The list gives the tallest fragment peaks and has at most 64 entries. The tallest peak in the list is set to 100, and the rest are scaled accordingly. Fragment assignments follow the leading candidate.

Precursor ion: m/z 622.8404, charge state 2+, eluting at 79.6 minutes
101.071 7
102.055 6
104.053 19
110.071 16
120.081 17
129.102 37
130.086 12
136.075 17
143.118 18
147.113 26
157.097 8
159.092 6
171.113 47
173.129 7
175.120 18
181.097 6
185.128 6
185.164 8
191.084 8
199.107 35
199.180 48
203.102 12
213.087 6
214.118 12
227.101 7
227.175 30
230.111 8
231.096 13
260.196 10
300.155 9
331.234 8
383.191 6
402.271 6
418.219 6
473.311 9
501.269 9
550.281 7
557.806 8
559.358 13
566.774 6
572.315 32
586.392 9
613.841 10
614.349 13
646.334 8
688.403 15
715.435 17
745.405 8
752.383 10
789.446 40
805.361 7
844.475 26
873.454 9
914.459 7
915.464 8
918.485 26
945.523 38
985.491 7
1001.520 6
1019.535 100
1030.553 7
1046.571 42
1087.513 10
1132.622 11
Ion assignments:
- 147.113: y1 +K
- 260.196: y2 +L
- 331.234: y3 +A
- 402.271: y4 +A
- 473.311: y5 +A
- 586.392: y6 +I
- 715.435: y7 +E
- 844.475: y8 +E
- 945.523: y9 +T
- 1046.571: y10 +T
- 572.315: y11++ +P
- 199.107: b2 +TP
- 300.155: b3 +T
- 985.491: b10
- 129.102: y1-H2O
- 130.086: y1-NH3
- 181.097: b2-H2O
- 383.191: b4-H2O
- 171.113: a2
- 613.841: precursor-H2O++
- 214.118: AAA internal
- 102.055: imm(E)
Potential peptides:
- TPTTEEIAAALK, probability 99%
Mods: none | Chemical formula: C54H93N13O20 | Calculated monoisotopic mass: 1243.6660 Da | Error: +0.2 ppm | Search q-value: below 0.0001 | Measured neutral mass: 1243.666 Da | Stretches of unproven order: none
Further peaks fit a co-eluting peptide: ILTETEASLIR (2+, m/z 623.36): y1 175.120, b2 227.175, y5 559.358, y6 688.403, y7 789.446, y8 918.485, y9 1019.535, y10 1132.622

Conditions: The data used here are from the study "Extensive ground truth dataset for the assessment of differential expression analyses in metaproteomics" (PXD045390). Enzyme: trypsin. These are HCD spectra acquired on Orbitrap Exploris 480.